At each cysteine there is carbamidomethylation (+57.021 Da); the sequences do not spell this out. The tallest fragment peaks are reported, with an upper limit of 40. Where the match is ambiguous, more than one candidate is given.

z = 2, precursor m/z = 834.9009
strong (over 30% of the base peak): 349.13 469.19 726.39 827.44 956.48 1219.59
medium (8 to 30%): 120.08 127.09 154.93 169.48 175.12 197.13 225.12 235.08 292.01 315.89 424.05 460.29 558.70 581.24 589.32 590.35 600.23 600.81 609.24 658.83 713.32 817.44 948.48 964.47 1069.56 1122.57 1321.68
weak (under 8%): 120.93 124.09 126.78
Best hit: (pyro)-ELEDMLETHETLAR, 75%
Precursor neutral mass: 1667.787 Da
Peak labels:
175.12: y1 +R
460.29: y4 +TLA
589.32: y5 +E
726.39: y6 +H
827.44: y7 +T
956.48: y8 +E
1069.56: y9 +L
600.81: y10(2+) +M
225.12: b2 +(pyro)-EL
469.19: b4 +ED
600.23: b5 +M
713.32: b6 +L
197.13: a2

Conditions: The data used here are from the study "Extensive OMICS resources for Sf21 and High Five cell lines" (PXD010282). Species in the dataset: Spodoptera frugiperda and Trichoplusia ni. Protein digestion was performed with trypsin. Fragment m/z values are singly charged equivalents where a charge could be assigned, and as recorded otherwise.